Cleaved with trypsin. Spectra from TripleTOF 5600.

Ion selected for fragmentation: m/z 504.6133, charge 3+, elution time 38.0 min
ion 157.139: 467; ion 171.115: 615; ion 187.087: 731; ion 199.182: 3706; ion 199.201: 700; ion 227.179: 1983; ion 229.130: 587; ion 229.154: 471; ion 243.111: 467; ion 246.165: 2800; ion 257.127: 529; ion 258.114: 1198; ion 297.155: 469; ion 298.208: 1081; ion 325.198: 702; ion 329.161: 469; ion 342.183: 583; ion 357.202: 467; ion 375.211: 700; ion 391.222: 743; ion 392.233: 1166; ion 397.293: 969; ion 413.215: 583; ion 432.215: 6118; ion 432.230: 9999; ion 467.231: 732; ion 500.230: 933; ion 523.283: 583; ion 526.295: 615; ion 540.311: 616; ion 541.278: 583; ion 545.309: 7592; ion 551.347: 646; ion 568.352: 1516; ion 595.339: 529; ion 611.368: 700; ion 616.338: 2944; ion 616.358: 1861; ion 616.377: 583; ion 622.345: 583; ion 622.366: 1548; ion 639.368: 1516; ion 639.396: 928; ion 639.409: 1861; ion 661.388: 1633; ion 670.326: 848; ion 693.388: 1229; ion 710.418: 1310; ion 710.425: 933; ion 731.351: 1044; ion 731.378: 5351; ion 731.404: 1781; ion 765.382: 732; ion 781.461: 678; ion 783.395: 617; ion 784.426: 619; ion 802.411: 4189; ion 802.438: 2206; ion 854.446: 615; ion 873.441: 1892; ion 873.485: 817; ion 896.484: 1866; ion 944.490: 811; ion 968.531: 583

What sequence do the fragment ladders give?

Converting the precursor at m/z 504.6133 (3+) to neutral mass gives 1510.818 Da.

Reading the y ions from the C-terminus, with water plus a proton (19.018) as the start:
y2 246.165: +227.147 = a gap that may be A + R, or K + V (this step gives no order)
y3 375.211: +129.046 = E
y4 432.215: +57.004 = G
y5 545.309: +113.094 = L/I
y6 616.338: +71.029 = A
y7 731.378: +115.040 = D
y8 802.411: +71.033 = A
y9 873.441: +71.030 = A
y10 944.490: +71.049 = A
Delta (MH+ - last y): 567.34 = a stretch of undetermined residues

Beginning at a proton (1.007), read the b ions from the N-terminus:
b2 227.179: +226.172 = possibly L/I + L/I
b3 298.208: +71.029 = A
b4 397.293: +99.085 = V
b6 568.352: +171.059 = a gap that may be G + N (this step gives no order)
b7 639.396: +71.044 = A
b8 710.418: +71.022 = A
b9 781.461: +71.043 = A
b10 896.484: +115.023 = D

These singly charged ions give only part of the sequence: <gap 226.172>AV<gap 171.059>AAADALGE<gap 227.147>. Mass does not tell L from I, so L stands for either.

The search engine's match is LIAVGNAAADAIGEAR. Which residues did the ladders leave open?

Gap 226.172 -> LI (226.168)
Gap 171.059 -> GN (171.064)
Gap 227.147 -> AR (227.138)
Calculated mass 1510.810 Da; observed 1510.818 Da.

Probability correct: 0.99
What each peak is:
| m/z | ion |
|---|---|
| 545.31 | y5 |
| 432.22 | y4 |
| 731.38 | y7 |
| 802.41 | y8 |
| 199.18 | a2 |
| 616.34 | y6 |
| 246.17 | y2 |
| 227.18 | b2 |
| 873.44 | y9 |
| 896.48 | b10 |
| 622.37 | b7-NH3 |
| 568.35 | b6 |
| 710.42 | b8 |
| 693.39 | b8-NH3 |
| 258.11 | internal-AAD |
| 298.21 | b3 |
| 397.29 | b4 |
| 639.40 | b7 |
| 944.49 | y10 |
| 375.21 | y3 |
| 781.46 | b9 |
| 784.43 | y8-H2O |
| 171.12 | internal-AV |
| 229.13 | y2-NH3 |
| 342.18 | internal-AVGN |
| 257.13 | internal-NAA |
| 243.11 | internal-GNA |
| 357.20 | y3-H2O |